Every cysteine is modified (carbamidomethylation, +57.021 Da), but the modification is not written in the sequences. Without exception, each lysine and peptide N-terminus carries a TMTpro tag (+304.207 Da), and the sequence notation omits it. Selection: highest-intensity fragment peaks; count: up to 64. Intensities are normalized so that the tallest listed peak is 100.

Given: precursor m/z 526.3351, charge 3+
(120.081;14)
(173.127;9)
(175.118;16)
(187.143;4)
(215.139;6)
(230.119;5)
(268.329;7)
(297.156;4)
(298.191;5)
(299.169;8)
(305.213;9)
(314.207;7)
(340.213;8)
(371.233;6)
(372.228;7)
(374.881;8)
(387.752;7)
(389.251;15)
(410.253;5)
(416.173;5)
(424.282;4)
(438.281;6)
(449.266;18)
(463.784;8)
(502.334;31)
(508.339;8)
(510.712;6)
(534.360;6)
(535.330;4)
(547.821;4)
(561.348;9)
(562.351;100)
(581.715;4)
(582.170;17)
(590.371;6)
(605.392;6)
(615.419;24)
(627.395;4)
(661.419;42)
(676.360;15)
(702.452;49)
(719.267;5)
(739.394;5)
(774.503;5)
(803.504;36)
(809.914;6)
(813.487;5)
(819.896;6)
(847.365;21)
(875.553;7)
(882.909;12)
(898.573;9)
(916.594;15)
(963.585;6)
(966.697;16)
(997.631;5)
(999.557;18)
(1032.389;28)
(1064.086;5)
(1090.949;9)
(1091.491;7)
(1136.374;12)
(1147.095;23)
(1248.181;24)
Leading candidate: SGLVLTSILTLR
P(correct): 0.99
PTMs: only the fixed ones; Molecular formula: C65[13C]7H130N16[15N]2O20; Mass error: -3.1 ppm; Backbone bonds with an ion: 9 of 11; From protein: Myelin-associated glycoprotein (MAG, P20916); Position in protein: 466-477
Assignments:
(120.081;14) ?
(173.127;9) ?
(175.118;16) y1
(187.143;4) internal LT-CO
(215.139;6) internal LT
(230.119;5) ?
(268.329;7) ?
(297.156;4) ?
(298.191;5) ?
(299.169;8) ?
(305.213;9) cleaved tag
(314.207;7) internal VLT
(340.213;8) ?
(371.233;6) ?
(372.228;7) y3-NH3
(374.881;8) ?
(387.752;7) ?
(389.251;15) y3
(410.253;5) ?
(416.173;5) ?
(424.282;4) ?
(438.281;6) ?
(449.266;18) b2
(463.784;8) ?
(502.334;31) y4
(508.339;8) ?
(510.712;6) ?
(534.360;6) a3
(535.330;4) ?
(547.821;4) ?
(561.348;9) ?
(562.351;100) b3
(581.715;4) ?
(582.170;17) ?
(590.371;6) ?
(605.392;6) ?
(615.419;24) y5
(627.395;4) ?
(661.419;42) b4
(676.360;15) ?
(702.452;49) y6
(719.267;5) ?
(739.394;5) ?
(774.503;5) b5
(803.504;36) y7
(809.914;6) ?
(813.487;5) ?
(819.896;6) ?
(847.365;21) ?
(875.553;7) b6
(882.909;12) ?
(898.573;9) y8-H2O
(916.594;15) ?
(963.585;6) ?
(966.697;16) ?
(997.631;5) y9-H2O
(999.557;18) ?
(1032.389;28) ?
(1064.086;5) ?
(1090.949;9) ?
(1091.491;7) ?
(1136.374;12) ?
(1147.095;23) ?
(1248.181;24) ?

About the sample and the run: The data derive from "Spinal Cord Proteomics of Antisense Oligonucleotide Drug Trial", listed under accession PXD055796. Biological source: Homo sapiens. Sample details: run type: fraction series; material: spinal cord tissue; extract: high-pH reversed-phase peptide fraction; fraction: 56. Protein digestion was performed with trypsin. Mass spectrometer Orbitrap Astral, fragmentation HCD.